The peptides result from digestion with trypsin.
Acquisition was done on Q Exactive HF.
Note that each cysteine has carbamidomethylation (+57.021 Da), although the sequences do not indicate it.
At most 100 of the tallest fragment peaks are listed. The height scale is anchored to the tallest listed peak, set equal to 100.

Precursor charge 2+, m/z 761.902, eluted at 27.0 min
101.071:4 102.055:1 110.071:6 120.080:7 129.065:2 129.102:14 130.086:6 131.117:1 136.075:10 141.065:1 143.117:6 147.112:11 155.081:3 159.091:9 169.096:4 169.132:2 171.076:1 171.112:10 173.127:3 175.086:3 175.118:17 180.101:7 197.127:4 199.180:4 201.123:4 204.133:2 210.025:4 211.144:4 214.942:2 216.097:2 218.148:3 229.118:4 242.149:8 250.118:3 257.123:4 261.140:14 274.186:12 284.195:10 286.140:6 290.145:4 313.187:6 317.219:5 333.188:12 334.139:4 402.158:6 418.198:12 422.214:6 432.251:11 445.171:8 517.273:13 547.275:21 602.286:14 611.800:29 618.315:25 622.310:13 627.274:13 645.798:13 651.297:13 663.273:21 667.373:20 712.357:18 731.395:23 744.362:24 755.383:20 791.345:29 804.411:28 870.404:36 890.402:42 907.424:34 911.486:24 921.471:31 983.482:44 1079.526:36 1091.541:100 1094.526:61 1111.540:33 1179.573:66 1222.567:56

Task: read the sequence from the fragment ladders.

Since the precursor at m/z 761.902 has charge 2+, its neutral mass is 1521.789 Da.

Start at 19.018 (water plus a proton) and follow the y series from the C-terminus:
y1 147.112: +128.094 = K
y2 333.188: +186.076 = W
y3 432.251: +99.063 = V
y? 618.315: +186.064 = possibly W, or A + D, or E + G
y? 755.383: +137.068 = H
y? 870.404: +115.021 = D
y? 983.482: +113.078 = L/I
y? 1111.540: +128.058 = Q
Between the last y ion and the whole peptide (MH+): 411.26 = a stretch that the mass alone does not identify

Take a proton (1.007) as the start and read the b series from the N-terminus:
b2 171.112: +170.105 = possibly A + V, or G + L/I
b3 284.195: +113.083 = L/I
b? 1091.541: +807.346 = a stretch that the mass alone does not identify
Remaining mass between the last b ion and MH+ - H2O: 413.25 = a stretch that the mass alone does not identify

From b 284.195, y 1111.540 and the neutral mass: 128.07 = Q

Reading, N- to C-terminus: <170.105>LQQLDH<186.064>VWK (unresolved stretches are given as masses). Mass does not tell L from I, so L stands for either.

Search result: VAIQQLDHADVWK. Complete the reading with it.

The gap of 170.105 is VA, calculated 170.106.
The gap of 186.064 is AD, calculated 186.064.
Calculated mass 1521.794 Da; observed 1521.789 Da.

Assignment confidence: very strong
Identified fragments: 101.071 imm(Q), 110.071 imm(H), 129.102 y1-H2O, 130.086 y1-NH3, 143.117 a2, 147.112 y1, 159.091 imm(W), 171.112 b2, 201.123 int. LD-CO, 229.118 int. LD, 242.149 int. IQ, 257.123 int. QQ, 284.195 b3, 286.140 int. ADV, 313.187 int. AIQ, 333.188 y2, 432.251 y3, 547.275 y9-H2O++, 611.800 y10-NH3++, 618.315 y5, 712.357 y12++, 755.383 y6, 870.404 y7, 983.482 y8, 1091.541 b10, 1094.526 y9-NH3, 1111.540 y9, 1222.567 y10-NH3